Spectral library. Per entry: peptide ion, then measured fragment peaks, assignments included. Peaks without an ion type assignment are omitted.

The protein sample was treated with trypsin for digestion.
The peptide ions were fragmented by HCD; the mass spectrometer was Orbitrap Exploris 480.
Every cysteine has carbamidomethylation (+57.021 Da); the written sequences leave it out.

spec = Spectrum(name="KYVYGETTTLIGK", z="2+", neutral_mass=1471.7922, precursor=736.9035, masses=np.array([129.102, 204.134, 147.112, 136.075, 1082.571, 1181.634, 919.508, 317.218, 1156.575, 391.234, 1344.710, 292.166, 130.086]), heights=np.array([1000, 375, 230, 209, 208, 165, 165, 124, 95, 92, 89, 89, 88]), assignment=["y1-H2O", "y2", "y1", "immonium Y", "y10", "y11", "y9", "y3", "b10", "b3", "y12", "b2", "y1-NH3"])
Confidence: 0.99

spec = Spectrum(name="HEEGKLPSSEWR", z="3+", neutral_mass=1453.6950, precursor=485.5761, masses=np.array([110.071, 761.355, 175.119, 694.348, 664.303, 267.108, 381.180, 347.678, 361.197, 577.271, 581.265, 338.673, 239.113, 158.092]), heights=np.array([1000, 886, 650, 543, 492, 407, 305, 269, 242, 216, 210, 189, 164, 164]), assignment=["immonium H", "y6", "y1", "b6", "y5", "b2", "y6^2", "b6^2", "y2", "y4", "b5", "b6-H2O^2", "a2", "y1-NH3"])
Confidence: 0.90